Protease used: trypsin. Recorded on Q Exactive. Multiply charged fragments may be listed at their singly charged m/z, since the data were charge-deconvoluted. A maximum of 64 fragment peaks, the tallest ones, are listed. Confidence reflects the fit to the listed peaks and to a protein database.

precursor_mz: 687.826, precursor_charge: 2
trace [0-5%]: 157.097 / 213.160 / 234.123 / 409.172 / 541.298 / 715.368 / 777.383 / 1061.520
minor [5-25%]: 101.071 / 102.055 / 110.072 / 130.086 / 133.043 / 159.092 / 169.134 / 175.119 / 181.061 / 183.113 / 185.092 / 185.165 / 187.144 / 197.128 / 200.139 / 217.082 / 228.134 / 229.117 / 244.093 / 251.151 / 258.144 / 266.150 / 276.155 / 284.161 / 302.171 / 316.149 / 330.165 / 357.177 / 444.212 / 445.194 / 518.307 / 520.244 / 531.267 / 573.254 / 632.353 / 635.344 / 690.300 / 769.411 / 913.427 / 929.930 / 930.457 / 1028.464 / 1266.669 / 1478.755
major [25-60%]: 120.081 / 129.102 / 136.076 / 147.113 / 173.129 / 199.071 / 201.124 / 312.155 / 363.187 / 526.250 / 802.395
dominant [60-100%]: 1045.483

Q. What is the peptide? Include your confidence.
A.
1) (ac)-SSIDQIYYSEK (confidence 99%)

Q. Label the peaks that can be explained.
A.
147.113 y1
276.155 y2
363.187 y3
526.250 y4
802.395 y6
930.457 y7
1045.483 y8
217.082 b2
330.165 b3
445.194 b4
573.254 b5
129.102 y1-18
130.086 y1-17
258.144 y2-18
913.427 y7-17
1028.464 y8-17
199.071 b2-18
312.155 b3-18
102.055 a1
302.171 a3
173.129 SI-28 internal
183.113 SI-18 internal
201.124 SI internal
229.117 ID internal
244.093 DQ internal
316.149 SID internal
357.177 IDQ internal
101.071 imm Q
136.076 imm Y